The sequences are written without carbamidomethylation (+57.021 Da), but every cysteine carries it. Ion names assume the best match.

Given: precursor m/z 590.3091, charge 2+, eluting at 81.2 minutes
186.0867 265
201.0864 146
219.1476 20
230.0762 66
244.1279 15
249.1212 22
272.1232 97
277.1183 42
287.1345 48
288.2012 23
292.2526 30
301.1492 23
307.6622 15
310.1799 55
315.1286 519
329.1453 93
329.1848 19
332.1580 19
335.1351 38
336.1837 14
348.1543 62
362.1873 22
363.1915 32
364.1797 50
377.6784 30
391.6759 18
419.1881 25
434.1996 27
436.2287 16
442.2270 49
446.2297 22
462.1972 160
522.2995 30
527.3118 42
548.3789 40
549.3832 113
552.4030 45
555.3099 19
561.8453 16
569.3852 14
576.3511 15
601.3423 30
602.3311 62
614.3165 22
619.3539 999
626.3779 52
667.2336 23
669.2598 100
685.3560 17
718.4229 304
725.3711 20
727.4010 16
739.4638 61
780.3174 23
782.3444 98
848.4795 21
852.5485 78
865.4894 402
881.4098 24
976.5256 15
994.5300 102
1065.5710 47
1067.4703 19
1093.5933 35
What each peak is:
* 288.20 = y_2+
* 522.30 = y_4+
* 619.35 = y_5+
* 310.18 = y_5++
* 718.42 = y_6+
* 865.49 = y_7+
* 994.53 = y_8+
* 1065.57 = y_9+
* 186.09 = b_2+
* 315.13 = b_3+
* 462.20 = b_4+
* 601.34 = y_5-H2O+
* 602.33 = y_5-NH3+
* 976.53 = y_8-H2O+
* 287.13 = a_3+
* 434.20 = a_4+
* 201.09 = internal AE
* 249.12 = internal EF-CO
* 277.12 = internal EF
* 332.16 = internal PSF
* 348.15 = internal AEF
Call: [+43.0058]-AAEFVPSFLR
Confidence: almost certain
Monoisotopic mass: 1178.6084 Da
Precursor error: -4.0 ppm
Intensity explained: 68%
Backbone bonds with an ion: 7 of 9
Protein match: Eukaryotic peptide chain release factor GTP-binding subunit ERF3B (GSPT2, Q8IYD1)
Position in protein: 65-74
Neutral mass: 1178.604 Da
Stretches of unproven order: S7-F8, L9-R10

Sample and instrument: Material from Homo sapiens was analysed. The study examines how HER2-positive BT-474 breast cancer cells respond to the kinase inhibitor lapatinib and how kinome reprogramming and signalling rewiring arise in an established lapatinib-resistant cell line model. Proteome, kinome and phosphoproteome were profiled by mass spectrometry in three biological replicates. Sample conditions: strain: BT-474; material: cultured breast cancer cells; extract: full proteome, hydrophilic strong anion exchange fractionation; fraction: 7. Fragmented using HCD.